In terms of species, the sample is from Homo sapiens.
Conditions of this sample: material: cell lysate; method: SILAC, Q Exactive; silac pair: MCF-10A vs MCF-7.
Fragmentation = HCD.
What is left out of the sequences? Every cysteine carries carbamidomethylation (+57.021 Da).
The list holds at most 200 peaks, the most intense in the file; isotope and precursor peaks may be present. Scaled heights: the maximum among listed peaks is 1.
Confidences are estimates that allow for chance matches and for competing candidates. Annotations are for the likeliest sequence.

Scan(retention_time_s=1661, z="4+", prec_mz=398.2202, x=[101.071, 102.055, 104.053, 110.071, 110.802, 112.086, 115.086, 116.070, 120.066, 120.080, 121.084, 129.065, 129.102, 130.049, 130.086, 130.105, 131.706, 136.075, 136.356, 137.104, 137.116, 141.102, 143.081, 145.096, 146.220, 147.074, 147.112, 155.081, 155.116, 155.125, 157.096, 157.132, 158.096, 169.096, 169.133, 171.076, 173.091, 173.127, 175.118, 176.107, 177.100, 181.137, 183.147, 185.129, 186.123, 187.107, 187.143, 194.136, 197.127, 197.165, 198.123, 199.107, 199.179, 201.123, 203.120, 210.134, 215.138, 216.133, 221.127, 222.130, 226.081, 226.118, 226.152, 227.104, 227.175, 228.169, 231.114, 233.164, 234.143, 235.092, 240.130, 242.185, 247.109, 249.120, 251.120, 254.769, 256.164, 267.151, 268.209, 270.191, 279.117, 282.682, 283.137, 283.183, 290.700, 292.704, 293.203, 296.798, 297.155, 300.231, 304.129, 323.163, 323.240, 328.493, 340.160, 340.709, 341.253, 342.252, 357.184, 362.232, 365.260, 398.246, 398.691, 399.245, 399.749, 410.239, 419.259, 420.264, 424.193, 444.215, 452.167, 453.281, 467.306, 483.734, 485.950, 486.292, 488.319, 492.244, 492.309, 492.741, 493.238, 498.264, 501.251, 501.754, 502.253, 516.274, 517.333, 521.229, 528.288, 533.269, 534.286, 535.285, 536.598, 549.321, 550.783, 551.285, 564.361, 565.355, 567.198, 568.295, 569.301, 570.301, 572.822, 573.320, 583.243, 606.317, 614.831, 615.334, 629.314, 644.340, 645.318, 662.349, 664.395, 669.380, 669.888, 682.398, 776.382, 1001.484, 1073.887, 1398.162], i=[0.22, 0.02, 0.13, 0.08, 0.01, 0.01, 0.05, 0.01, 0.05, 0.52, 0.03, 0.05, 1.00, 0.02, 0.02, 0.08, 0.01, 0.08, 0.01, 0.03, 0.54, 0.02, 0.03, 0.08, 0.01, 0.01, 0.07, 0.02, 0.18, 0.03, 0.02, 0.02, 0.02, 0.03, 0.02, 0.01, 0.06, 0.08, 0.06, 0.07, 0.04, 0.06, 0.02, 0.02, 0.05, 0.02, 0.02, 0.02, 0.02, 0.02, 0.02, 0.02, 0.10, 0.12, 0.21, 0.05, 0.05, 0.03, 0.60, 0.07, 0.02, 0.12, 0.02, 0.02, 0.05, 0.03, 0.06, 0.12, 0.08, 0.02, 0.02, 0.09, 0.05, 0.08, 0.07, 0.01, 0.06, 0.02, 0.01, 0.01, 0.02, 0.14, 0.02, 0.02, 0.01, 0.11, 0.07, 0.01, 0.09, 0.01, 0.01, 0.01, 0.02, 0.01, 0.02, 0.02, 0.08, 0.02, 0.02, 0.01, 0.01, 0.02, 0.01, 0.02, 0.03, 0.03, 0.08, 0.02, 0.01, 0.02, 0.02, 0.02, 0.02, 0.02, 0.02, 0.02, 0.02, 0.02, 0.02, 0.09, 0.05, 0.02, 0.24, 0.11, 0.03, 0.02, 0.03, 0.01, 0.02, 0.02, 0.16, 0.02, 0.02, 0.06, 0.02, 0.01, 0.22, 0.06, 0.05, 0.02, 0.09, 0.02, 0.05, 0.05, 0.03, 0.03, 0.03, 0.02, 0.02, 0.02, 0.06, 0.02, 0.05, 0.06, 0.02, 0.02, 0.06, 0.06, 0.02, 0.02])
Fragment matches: 147.112 -> y1, 234.143 -> y2, 362.232 -> y3, 419.259 -> y4, 210.134 -> y4 2+, 534.286 -> y5, 662.349 -> y6, 776.382 -> y7, 1001.484 -> y9, 501.251 -> y9 2+, 550.783 -> y10 2+, 614.831 -> y11 2+, 249.120 -> b2, 129.102 -> y1-H2O, 130.086 -> y1-NH3, 216.133 -> y2-H2O, 516.274 -> y5-H2O, 644.340 -> y6-H2O, 645.318 -> y6-NH3, 323.163 -> y6-NH3 2+, 444.215 -> y8-NH3 2+, 492.244 -> y9-H2O 2+, 492.741 -> y9-NH3 2+, 231.114 -> b2-H2O, 669.380 -> b6-NH3, 606.317 -> b11-NH3 2+, 221.127 -> a2, 340.160 -> internal PQN, 341.253 -> internal IKV, 453.281 -> internal KVPQ, 488.319 -> internal FIKV, 583.243 -> internal PQNQN(+0.98), 101.071 -> immonium Q, 120.080 -> immonium F, 121.084 -> immonium F isotope, 130.105 -> y1-H2O isotope, 222.130 -> a2 isotope, 420.264 -> y4 isotope, 493.238 -> y9-NH3 2+ isotope, 501.754 -> y9 2+ isotope, 502.253 -> y9 2+ 2nd isotope, 535.285 -> y5 isotope, 551.285 -> y10 2+ isotope, 615.334 -> y11 2+ isotope
Leading candidate: TFIKVPQNQN(+0.98)GKSK
Confidence in the match: confident
Other possibilities: nothing close
Modifications: deamidation on N10; Calculated mass: 1588.8573 Da; Precursor error: -3.5 ppm; Matched intensity: 46%; From protein: Nucleolin (NCL, P19338); Location: 510-523; Protein's organism: Homo sapiens